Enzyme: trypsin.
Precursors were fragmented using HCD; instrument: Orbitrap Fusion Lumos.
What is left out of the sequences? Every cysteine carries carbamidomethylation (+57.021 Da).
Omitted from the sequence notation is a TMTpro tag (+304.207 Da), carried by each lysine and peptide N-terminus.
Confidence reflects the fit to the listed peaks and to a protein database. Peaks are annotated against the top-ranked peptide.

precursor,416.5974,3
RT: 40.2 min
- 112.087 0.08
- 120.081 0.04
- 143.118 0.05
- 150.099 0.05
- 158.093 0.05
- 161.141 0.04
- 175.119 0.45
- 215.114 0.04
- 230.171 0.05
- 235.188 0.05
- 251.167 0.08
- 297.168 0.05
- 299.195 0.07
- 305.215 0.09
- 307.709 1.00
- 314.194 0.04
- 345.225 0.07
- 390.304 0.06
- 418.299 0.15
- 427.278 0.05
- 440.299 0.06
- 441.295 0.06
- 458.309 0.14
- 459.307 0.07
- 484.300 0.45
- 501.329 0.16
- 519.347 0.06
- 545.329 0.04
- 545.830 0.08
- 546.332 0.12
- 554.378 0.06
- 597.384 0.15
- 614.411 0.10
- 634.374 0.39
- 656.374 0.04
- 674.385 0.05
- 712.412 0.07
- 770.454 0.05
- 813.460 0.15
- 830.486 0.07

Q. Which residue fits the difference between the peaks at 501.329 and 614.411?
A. Taking the difference yields 113.082, in agreement with leucine or isoleucine (L/I), residue mass 113.084.

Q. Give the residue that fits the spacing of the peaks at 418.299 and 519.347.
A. Gap 101.048: threonine (T), residue mass 101.048.

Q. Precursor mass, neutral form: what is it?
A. The expression (m/z − 1.00728) × 3 evaluates to 1246.770 Da.

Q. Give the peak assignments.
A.
175.119 y1 +R
501.329 y4 +GIR
251.167 y4^2+
614.411 y5 +I
307.709 y5^2+
830.486 y7 +TD
418.299 b1 +L
519.347 b2 +T
634.374 b3 +D
158.093 y1-NH3
314.194 y2-NH3
427.278 y3-NH3
484.300 y4-NH3
597.384 y5-NH3
299.195 y5-NH3^2+
712.412 y6-NH3
813.460 y7-NH3
390.304 a1
440.299 internal IGIR
112.087 imm. R-NH3
305.215 intact tag

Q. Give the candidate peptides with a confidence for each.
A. LTDIGIRR [very high]

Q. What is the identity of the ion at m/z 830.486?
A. m/z 830.486 is identified as y7, representing the last 7 residues (TDIGIRR), charge 1+.

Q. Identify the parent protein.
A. Long-chain specific acyl-CoA dehydrogenase, mitochondrial (Acadl, A0A0R4J083), residues 44 to 51.